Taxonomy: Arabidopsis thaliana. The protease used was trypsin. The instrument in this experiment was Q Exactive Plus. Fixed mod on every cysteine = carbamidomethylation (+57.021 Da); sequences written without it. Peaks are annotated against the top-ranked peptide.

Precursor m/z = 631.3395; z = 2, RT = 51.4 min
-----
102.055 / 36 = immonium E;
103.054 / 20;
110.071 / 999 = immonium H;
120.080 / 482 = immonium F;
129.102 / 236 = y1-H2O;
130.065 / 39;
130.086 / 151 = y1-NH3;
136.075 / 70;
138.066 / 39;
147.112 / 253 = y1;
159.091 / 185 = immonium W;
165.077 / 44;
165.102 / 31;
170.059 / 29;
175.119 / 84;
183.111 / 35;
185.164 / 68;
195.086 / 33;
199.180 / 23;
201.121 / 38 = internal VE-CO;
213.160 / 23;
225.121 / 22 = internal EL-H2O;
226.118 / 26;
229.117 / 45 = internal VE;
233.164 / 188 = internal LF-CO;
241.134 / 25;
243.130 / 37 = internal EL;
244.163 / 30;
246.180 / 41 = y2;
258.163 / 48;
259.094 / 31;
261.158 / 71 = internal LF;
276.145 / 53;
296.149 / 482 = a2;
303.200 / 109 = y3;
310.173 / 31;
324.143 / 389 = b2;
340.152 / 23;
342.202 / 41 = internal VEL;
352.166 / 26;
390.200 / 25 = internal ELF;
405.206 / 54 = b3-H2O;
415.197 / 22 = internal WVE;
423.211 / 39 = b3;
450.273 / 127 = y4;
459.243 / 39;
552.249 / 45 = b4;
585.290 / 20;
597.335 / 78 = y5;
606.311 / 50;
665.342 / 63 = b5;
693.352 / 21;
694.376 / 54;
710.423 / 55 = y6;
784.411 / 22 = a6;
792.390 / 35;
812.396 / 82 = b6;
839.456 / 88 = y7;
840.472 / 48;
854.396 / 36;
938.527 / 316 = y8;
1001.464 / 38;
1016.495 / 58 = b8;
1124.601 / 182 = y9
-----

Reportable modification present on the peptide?
No modification to report.

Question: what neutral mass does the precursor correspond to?
By the relation M = (m/z − 1.00728) × 2, M is 1260.664 Da.

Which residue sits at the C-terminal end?
The residue is lysine (K).

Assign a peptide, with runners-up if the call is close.
- HWVELFFGVK | 0.99

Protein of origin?
Large ribosomal subunit protein uL23cz/uL23cy (rpl23-A, P61845), residues 37 to 46; the same sequence is also encoded elsewhere (other genes: 1).

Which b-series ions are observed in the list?
b2, b3, b4, b5, b6 and b8.

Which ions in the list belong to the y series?
y1, y2, y3, y4, y5, y6, y7, y8 and y9.

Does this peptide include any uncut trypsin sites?
No.